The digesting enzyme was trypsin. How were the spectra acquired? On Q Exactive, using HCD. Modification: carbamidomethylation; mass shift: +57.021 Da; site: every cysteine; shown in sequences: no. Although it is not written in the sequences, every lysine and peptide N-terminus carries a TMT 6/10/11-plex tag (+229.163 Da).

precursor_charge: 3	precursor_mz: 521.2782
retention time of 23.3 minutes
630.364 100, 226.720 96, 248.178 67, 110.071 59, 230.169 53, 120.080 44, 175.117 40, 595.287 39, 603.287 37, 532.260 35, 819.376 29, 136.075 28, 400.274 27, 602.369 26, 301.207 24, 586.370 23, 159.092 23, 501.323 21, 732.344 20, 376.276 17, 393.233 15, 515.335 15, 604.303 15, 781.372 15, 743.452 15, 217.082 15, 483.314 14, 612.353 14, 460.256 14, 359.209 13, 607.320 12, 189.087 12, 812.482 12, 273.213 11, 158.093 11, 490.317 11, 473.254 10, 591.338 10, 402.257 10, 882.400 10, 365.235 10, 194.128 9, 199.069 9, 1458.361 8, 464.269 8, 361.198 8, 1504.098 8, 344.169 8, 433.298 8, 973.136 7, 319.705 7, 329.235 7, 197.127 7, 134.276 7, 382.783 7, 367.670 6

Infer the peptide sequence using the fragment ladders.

The precursor at m/z 521.2782 with charge 3+ has a neutral mass of 1560.813 Da.

y ions: C-terminus first, starting mass water plus a proton (19.018):
y1 175.117: +156.099 = R
y2 361.198: +186.081 = W
y4 532.260: +171.062 = a gap that may be G + N (this step gives no order)
y5 603.287: +71.027 = A
y6 732.344: +129.057 = E
y7 819.376: +87.032 = S
Intact peptide (MH+) less the final y ion: 742.44 = a gap, left open

b ions, from the N-terminus, starting at a proton (1.007):
b1 301.207: +300.200 = A with the terminal +229.16
b2 400.274: +99.067 = V
b3 501.323: +101.049 = T
b4 630.364: +129.041 = E
b5 743.452: +113.088 = L/I

These steps get as far as AVTELSEA[171.062]WR, leaving the gaps open. Read L as L or I.

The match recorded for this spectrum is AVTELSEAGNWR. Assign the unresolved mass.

171.062 = GN (calculated 171.064)
Total: 1560.810 Da calculated, 1560.813 Da from the precursor.

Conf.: fairly confident
Matched peaks: {"y1": 175.117, "y2": 361.198, "y4": 532.260, "y5": 603.287, "y6": 732.344, "y7": 819.376, "b1": 301.207, "b2": 400.274, "b3": 501.323, "b4": 630.364, "b5": 743.452, "y1-NH3": 158.093, "y2-NH3": 344.169, "b3-H2O": 483.314, "b4-H2O": 612.353, "b6-H2O": 812.482, "a1": 273.213, "a4": 602.369, "imm W": 159.092, "cleaved tag": 230.169}